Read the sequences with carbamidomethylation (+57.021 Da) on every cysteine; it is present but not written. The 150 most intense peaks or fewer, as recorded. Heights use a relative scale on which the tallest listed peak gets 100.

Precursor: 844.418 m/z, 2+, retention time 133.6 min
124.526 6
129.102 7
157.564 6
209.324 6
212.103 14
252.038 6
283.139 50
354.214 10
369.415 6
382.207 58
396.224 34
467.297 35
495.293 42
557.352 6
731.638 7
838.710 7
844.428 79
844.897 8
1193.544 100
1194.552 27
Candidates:
1. IPNAVPTGDSCTLSQK (prob. 0.60)
Measured neutral mass: 1686.821 Da
Ions assigned: 1193.544 -> y11; 396.224 -> b4; 495.293 -> b5; 129.102 -> y1-H2O; 467.297 -> a5; 212.103 -> internal-PN; 283.139 -> internal-PNA; 382.207 -> internal-PNAV; 1194.552 -> y11 isotope

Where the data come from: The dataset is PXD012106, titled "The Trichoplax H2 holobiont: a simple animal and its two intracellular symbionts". Organism: Trichoplax sp. H2. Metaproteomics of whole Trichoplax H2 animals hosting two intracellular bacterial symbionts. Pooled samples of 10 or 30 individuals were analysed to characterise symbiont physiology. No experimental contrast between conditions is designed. Experimental condition: material: whole animals. Digestion of the proteins employed trypsin. Instrument used: Q Exactive. Fragmentation used: HCD.